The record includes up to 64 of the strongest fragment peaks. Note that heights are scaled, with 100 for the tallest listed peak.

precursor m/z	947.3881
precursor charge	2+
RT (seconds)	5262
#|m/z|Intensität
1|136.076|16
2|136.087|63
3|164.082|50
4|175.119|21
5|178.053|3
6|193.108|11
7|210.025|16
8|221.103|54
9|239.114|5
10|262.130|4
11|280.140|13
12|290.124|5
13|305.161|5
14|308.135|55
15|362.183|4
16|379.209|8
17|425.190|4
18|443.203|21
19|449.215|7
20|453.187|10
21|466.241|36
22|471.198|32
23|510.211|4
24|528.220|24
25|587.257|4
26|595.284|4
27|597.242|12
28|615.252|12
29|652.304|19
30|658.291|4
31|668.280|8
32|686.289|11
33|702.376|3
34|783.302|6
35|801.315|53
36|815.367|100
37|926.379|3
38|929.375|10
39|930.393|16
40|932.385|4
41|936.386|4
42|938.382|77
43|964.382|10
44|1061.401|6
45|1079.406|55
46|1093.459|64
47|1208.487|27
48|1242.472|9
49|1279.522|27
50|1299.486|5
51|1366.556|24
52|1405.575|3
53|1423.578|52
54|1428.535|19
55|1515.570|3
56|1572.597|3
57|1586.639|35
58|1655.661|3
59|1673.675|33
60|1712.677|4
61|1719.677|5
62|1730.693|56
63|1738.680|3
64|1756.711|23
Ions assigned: 175.119: y1 +R, 379.209: y3 +GF, 466.241: y4 +S, 595.284: y5 +E, 652.304: y6 +G, 815.367: y7 +Y, 930.393: y8 +D, 1093.459: y9 +Y, 1208.487: y10 +D, 1279.522: y11 +A, 1366.556: y12 +S, 1423.578: y13 +G, 1586.639: y14 +Y, 1673.675: y15 +S, 1730.693: y16 +G, 164.082: b1 +[Delta:H(2)C(2)]-H, 221.103: b2 +G, 308.135: b3 +S, 471.198: b4 +Y, 528.220: b5 +G, 615.252: b6 +S, 686.289: b7 +A, 801.315: b8 +D, 964.382: b9 +Y, 1079.406: b10 +D, 1242.472: b11 +Y, 1299.486: b12 +G, 1428.535: b13 +E, 1515.570: b14 +S, 1572.597: b15 +G, 305.161: y2-NH3, 362.183: y3-NH3, 449.215: y4-NH3, 1405.575: y13-H2O, 1655.661: y15-H2O, 1712.677: y16-H2O, 290.124: b3-H2O, 453.187: b4-H2O, 510.211: b5-H2O, 597.242: b6-H2O, 668.280: b7-H2O, 783.302: b8-H2O, 1061.401: b10-H2O, 136.087: a1, 193.108: a2, 280.140: a3, 443.203: a4, 587.257: a6, 658.291: a7, 936.386: a9, 938.382: parent-H2O(2+), 136.076: imm(Y)
Call: [Delta:H(2)C(2)]-HGSYGSADYDYGESGFR (probable)
Calculated mass: 1892.7602 Da | Precursor mass error: +0.8 ppm | Bond coverage: 16 of 16 | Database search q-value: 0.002 | Species: Homo sapiens | Observed mass: 1892.762 Da | Residues the ladder does not order: none

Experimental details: The sample was obtained from Homo sapiens. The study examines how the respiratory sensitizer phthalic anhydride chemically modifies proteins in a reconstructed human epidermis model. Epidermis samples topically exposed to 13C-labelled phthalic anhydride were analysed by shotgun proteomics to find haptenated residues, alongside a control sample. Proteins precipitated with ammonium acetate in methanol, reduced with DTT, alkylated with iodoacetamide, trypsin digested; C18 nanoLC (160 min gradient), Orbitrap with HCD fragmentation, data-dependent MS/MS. Recorded for this sample: material: reconstructed human epidermis. Cleavage enzyme: trypsin. The experiment used Q Exactive HF as its mass spectrometer.